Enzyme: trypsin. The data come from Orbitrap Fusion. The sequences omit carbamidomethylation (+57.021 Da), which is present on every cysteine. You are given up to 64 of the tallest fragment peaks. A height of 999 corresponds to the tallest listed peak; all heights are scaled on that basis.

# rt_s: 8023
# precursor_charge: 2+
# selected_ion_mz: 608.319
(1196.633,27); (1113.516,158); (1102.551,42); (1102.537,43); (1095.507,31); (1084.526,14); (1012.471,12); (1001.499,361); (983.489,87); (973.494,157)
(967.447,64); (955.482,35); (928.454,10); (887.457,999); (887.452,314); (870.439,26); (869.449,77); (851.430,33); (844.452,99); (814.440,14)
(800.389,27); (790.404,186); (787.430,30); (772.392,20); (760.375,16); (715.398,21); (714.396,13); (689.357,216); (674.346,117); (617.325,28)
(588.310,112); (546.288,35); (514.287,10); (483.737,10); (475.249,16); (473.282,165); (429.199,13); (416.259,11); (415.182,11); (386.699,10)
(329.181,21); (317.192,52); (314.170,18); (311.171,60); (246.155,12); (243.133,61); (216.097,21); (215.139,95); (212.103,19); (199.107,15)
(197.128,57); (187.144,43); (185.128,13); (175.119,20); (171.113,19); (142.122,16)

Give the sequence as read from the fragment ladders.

A precursor at m/z 608.319 with charge 2+ means a neutral mass of 1214.623 Da.

y ions, from the C-terminus, starting at water plus a proton (19.018):
y1 175.119: +156.101 = R
y2 246.155: +71.036 = A
y3 317.192: +71.037 = A
y4 416.259: +99.067 = V
y5 473.282: +57.023 = G
y6 588.310: +115.028 = D
y7 689.357: +101.047 = T
y8 790.404: +101.047 = T
y9 887.457: +97.053 = P
y10 1001.499: +114.042 = N
y11 1102.551: +101.052 = T
Final y -> MH+: 113.08 = L/I

With a proton (1.007) as the starting point, the b ladder from the N-terminus reads:
b2 215.139: +214.132 = maybe L/I + T; order not shown
b3 329.181: +114.042 = N

The peptide comes out as LTNPTTDGVAAR, calculated mass 1214.626 Da. Note that the steps do not separate L from I.

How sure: 99%
Fragment matches: 171.113 [int VA], 175.119 [y1], 187.144 [a2], 197.128 [b2-H2O], 199.107 [int PT], 212.103 [int NP], 215.139 [b2], 216.097 [int TN], 246.155 [y2], 311.171 [b3-H2O], 317.192 [y3], 329.181 [b3], 386.699 [y8-H2O 2+], 415.182 [int PTTD], 416.259 [y4], 473.282 [y5], 588.310 [y6], 689.357 [y7], 772.392 [y8-H2O], 790.404 [y8], 869.449 [y9-H2O], 870.439 [y9-NH3], 887.457 [y9], 983.489 [y10-H2O], 1001.499 [y10], 1102.551 [y11]